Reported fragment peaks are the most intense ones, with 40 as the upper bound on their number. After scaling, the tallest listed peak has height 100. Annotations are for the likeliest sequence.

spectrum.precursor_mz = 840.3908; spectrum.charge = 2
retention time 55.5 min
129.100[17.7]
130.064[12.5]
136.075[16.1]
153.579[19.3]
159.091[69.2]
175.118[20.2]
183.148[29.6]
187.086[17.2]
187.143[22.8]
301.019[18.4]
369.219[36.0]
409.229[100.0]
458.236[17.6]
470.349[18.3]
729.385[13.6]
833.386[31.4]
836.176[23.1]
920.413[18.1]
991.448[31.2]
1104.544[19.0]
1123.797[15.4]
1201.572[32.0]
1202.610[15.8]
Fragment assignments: 175.118 y(1); 409.229 y(3); 833.386 y(7); 920.413 y(8); 991.448 y(9); 1104.544 y(10); 1201.572 y(11); 136.075 imm Y; 159.091 imm W
Shortlist:
- EYWPIASPPDDPHR: very high, 99%
Modified residues: none
Calculated mass: 1678.7740 Da
Precursor error: -4.1 ppm
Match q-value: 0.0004
From protein: Phosphodiesterase/alkaline phosphatase D (NITMOv2_0926, A0A0K2G8U6)
Order not shown by the fragments: E1-W3, P8-D11, P12-H13

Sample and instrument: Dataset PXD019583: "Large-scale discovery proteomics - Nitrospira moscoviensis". This one is from Nitrospira moscoviensis. Conditions of this sample: run type: fraction series; strain: M-1; genome: NZ_CP011801.1; material: cells; medium: NOB mineral salts medium with nitrite; setting: membrane bioreactor, steady state; extract: soluble protein fraction, high pH reversed-phase fractionated; fraction: high pH fraction 3. Enzymatic digestion was performed using trypsin. MS/MS acquired on Q Exactive.